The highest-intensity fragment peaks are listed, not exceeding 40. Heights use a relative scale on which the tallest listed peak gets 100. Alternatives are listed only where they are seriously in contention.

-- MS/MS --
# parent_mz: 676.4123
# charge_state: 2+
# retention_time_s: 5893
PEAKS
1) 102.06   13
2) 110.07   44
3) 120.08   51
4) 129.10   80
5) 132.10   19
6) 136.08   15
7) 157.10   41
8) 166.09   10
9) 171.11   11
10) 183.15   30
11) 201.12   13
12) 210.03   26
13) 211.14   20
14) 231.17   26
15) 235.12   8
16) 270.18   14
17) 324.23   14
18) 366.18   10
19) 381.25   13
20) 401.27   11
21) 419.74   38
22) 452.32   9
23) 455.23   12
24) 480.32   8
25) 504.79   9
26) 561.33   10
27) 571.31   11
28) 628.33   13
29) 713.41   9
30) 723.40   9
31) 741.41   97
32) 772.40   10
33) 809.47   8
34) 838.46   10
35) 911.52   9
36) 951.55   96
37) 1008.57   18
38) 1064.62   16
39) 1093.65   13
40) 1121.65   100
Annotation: 132.10: y1 +L, 231.17: y2 +V, 401.27: y4 +LG, 571.31: b5, 628.33: b6 +G, 741.41: b7 +L, 838.46: b8 +P, 419.74: b8^2+, 951.55: b9 +I, 1121.65: b11 +LG, 561.33: b11^2+, 270.18: y3-H2O, 723.40: b7-H2O, 713.41: a7, 129.10: int. GV-CO, 157.10: int. GV, 171.11: int. LG, 183.15: int. LP-CO, 211.14: int. LP, 324.23: int. LPI, 381.25: int. LGLP, 480.32: int. PILGV, 102.06: immonium E
Proposed peptides:
#1 KAEELGLPILGVL (very strong)
Chemical formula: C63H110N14O18 | Intensity explained: 71% | Cleavages seen: 7 of 12 | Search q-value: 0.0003 | Source protein: 3-ketoacyl-CoA thiolase, peroxisomal (ACAA1, P09110) | Taxon: Homo sapiens | Observed mass: 1350.810 Da | Order not fixed by the main ion series: K1-L5, L10-G11

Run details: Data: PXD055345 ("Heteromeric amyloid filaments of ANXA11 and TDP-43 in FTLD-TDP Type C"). In terms of species, the sample is from Homo sapiens. Sarkosyl-insoluble filaments, HFIP disassembly, urea, reduction/alkylation, chymotrypsin digestion, STAGE-tip fractionation (5-60% MeCN), nanoLC C18, Q Exactive Plus, DDA top15. Recorded for this sample: material: prefrontal cortex, sarkosyl-insoluble filament extract; clinical group: FTLD-TDP type C; extract: sarkosyl-insoluble, chymotrypsin digest; fraction: 1. Protease for the digest: chymotrypsin. The mass spectrometer used was Q Exactive Plus, with HCD as the fragmentation method.